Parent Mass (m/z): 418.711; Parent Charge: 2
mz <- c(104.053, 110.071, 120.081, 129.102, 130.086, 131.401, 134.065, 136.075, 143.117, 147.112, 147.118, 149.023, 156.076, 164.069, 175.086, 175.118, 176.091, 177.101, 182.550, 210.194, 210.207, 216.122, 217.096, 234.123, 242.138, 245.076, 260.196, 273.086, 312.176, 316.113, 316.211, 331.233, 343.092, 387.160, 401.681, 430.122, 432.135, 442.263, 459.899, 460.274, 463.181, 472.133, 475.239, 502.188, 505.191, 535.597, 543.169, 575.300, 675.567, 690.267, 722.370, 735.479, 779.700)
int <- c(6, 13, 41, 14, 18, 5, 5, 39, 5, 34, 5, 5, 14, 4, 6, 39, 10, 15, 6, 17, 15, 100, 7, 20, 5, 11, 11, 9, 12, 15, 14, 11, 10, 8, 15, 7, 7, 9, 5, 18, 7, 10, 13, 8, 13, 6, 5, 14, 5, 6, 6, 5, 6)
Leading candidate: NFDEALK (low, 45%); alternatively NFDEAIK (low, 45%); alternatively NFEDAIK (very low, 5%)
Precursor neutral mass: 835.407 Da
Peak assignments (first sequence): [(147.112, "y1"), (260.196, "y2"), (331.233, "y3"), (460.274, "y4"), (575.300, "y5"), (722.370, "y6"), (129.102, "y1-H2O"), (130.086, "y1-NH3"), (442.263, "y4-H2O"), (234.123, "a2"), (316.113, "internal DEA"), (463.181, "internal FDEA"), (120.081, "immonium F")]

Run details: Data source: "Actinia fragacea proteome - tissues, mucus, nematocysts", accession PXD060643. Species: Actinia fragacea. Digestion of the proteins employed trypsin. Spectra were acquired on Q Exactive HF.